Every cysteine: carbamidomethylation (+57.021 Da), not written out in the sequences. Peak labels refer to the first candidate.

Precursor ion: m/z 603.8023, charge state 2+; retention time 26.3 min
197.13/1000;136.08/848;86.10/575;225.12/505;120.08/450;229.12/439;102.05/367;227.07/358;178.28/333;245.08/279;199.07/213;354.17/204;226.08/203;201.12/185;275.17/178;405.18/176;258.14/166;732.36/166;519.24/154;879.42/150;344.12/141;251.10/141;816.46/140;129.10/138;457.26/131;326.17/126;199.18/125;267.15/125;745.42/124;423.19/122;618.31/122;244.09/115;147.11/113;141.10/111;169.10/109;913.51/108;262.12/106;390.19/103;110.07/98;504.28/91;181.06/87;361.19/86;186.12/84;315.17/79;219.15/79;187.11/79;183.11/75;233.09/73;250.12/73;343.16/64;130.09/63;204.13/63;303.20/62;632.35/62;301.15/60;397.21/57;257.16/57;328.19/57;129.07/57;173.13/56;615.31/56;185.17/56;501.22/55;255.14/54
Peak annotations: imm. L/I (86.10) | imm. E (102.05) | imm. F (120.08) | y_1-18 (129.10) | y_1-17 (130.09) | y_1 (147.11) | a_2 (201.12) | b_2 (229.12) | y_2-18 (257.16) | y_2-17 (258.14) | y_2 (275.17) | y_5-17^2 (301.15) | b_3 (328.19) | NVE internal (343.16) | VFN internal (361.19) | y_3 (390.19) | y_4 (519.24) | y_5 (618.31) | y_6 (732.36) | y_7 (879.42)
Match: IDVFNVEDQK
ID confidence: secure, 99%
Elemental formula: C53H83N13O19
Share of listed intensity explained: 34%
Bonds covered: 8 of 9
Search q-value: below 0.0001
Protein: Golgi membrane protein 1 (GOLM1, Q8NBJ4)
Residues: 375-384
Precursor neutral mass: 1205.590 Da
Cleavage: one end was not made by the enzyme
Order not shown by the fragments: I1-D2

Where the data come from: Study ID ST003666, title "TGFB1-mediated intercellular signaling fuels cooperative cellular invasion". Source organism: Homo sapiens. Protein digestion was performed with trypsin. Recorded with HCD fragmentation (instrument: Thermo Orbitrap Fusion Lumos Tribrid).